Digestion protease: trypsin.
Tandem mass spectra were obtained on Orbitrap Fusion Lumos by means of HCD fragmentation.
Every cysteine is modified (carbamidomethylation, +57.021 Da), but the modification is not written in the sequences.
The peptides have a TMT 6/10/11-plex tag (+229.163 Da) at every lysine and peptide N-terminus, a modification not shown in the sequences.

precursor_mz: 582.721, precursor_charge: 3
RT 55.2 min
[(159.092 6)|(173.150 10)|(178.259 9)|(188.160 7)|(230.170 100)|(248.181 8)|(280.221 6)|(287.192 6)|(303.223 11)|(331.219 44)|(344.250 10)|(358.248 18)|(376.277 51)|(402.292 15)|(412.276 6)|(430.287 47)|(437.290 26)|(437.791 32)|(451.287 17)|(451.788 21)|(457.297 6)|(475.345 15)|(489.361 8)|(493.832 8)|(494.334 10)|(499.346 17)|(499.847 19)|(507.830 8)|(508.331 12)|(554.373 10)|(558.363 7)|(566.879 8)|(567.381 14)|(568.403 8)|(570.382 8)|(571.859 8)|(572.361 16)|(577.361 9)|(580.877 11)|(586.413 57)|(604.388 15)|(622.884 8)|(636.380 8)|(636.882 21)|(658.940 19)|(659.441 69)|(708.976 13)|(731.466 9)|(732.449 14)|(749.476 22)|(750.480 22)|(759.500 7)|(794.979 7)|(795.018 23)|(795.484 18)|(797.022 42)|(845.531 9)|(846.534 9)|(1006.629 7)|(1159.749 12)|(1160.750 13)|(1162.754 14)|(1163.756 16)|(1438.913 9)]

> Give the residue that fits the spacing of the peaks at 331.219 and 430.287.
The gap comes to 99.068. The residue that fits is valine (V), residue mass 99.068.

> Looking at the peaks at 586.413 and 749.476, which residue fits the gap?
Gap of 163.063 observed, consistent with residue mass 163.063 for tyrosine (Y).

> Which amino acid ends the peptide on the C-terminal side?
It is lysine (K).

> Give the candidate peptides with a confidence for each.
TVPIKYPLK
ID confidence: 99%

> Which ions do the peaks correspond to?
376.277 y1, 489.361 y2, 586.413 y3, 749.476 y4, 658.940 y7++, 331.219 b1, 430.287 b2, 499.346 b5++, 1160.750 b6, 580.877 b6++, 568.403 y3-H2O, 731.466 y4-H2O, 732.449 y4-NH3, 412.276 b2-H2O, 572.361 b6-NH3++, 303.223 a1, 402.292 a2, 230.170 whole tag, 499.847 b5++ isotope

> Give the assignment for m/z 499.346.
At m/z 499.346: b5++, corresponding to the first 5 residues (TVPIK), charge 2+.

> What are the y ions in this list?
y1, y2, y3, y4 and y7.

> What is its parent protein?
Isoleucine--tRNA ligase, cytoplasmic (Iars1, G3HP24), residues 840 to 848.